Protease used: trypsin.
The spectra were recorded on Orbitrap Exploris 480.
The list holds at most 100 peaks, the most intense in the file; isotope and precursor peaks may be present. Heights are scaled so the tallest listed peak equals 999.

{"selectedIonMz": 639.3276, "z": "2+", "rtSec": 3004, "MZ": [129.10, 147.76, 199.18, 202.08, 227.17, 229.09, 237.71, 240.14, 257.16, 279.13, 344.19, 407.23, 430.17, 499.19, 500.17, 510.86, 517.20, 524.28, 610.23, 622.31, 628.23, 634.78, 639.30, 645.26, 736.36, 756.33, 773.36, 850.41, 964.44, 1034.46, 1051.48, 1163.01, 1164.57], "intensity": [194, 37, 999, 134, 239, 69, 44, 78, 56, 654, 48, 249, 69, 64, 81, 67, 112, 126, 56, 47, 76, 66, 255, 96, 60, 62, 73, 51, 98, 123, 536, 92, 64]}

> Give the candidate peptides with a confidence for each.
LISNNNSQKPY - 99%

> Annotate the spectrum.
199.18 [a2+], 279.13 [y2+], 1051.48 [y9+], 407.23 [y3+], 227.17 [b2+], 202.08 [internal-SN], 524.28 [b5-H2O+], 1034.46 [y9-NH3+], 964.44 [y8+], 430.17 [internal-SNNN], 229.09 [internal-NN], 1164.57 [y10+], 736.36 [y6+], 257.16 [internal-QK], 344.19 [internal-SQK], 622.31 [y5+]

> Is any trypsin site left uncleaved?
Missed cleavages: none.

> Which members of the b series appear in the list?
b2.

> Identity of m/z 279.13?
The annotation at m/z 279.13 is y2+, which stands for the last 2 residues (PY), charge 1+.

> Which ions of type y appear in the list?
y2, y3, y5, y6, y8, y9 and y10.